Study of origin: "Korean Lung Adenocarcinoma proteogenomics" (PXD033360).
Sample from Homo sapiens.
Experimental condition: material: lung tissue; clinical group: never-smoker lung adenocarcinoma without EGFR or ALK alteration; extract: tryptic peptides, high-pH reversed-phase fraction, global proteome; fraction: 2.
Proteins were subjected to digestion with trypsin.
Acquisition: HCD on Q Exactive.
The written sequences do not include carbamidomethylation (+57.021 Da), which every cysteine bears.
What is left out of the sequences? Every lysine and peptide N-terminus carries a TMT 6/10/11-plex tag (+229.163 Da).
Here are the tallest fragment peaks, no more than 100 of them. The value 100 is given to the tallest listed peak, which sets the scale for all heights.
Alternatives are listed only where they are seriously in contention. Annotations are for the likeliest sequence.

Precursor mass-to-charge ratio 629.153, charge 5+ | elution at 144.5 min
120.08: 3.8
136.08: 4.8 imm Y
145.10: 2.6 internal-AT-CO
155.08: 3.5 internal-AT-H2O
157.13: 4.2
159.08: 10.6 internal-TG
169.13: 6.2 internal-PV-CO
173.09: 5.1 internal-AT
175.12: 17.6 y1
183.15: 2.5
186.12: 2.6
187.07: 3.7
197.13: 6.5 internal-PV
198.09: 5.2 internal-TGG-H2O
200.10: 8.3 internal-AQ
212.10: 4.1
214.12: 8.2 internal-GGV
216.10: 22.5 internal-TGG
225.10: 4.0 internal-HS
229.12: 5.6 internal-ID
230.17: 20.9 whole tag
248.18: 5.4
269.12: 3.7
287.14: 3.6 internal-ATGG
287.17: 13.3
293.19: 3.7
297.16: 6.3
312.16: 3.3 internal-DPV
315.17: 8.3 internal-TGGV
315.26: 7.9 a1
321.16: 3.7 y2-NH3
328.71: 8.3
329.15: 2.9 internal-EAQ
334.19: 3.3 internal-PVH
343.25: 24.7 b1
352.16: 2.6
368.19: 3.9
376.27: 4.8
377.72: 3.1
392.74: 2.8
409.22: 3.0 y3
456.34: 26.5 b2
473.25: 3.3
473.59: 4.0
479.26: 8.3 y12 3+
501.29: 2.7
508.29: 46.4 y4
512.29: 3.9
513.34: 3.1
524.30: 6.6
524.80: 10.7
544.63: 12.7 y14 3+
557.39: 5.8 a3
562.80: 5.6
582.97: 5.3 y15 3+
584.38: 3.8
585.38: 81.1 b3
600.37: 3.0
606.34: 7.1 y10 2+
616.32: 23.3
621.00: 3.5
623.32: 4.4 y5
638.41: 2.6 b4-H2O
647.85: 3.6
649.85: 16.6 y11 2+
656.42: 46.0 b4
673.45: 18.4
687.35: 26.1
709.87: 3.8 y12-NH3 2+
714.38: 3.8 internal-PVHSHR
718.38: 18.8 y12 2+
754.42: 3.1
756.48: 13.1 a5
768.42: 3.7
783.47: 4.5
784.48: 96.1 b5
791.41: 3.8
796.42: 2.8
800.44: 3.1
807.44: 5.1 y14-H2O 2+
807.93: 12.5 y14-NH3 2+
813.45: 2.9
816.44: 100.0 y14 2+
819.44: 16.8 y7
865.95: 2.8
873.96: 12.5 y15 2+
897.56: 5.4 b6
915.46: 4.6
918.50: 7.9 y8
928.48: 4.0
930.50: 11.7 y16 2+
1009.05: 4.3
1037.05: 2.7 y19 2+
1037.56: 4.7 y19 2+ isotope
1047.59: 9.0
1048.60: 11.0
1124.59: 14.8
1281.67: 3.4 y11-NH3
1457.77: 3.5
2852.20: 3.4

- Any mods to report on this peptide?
  No modifications to list.

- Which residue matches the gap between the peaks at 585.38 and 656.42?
  Difference 71.04, in line with alanine (A) (residue mass 71.04).

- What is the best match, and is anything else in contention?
  LLEAQIATGGVIDPVHSHRVPVDVAYR
Reliability: very strong, 99%

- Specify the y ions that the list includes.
  y1, y3, y4, y5, y7, y8, y10, y11, y12, y14, y15, y16 and y19.

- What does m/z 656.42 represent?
  m/z 656.42 is identified as b4, representing the first 4 residues (LLEA), charge 1+.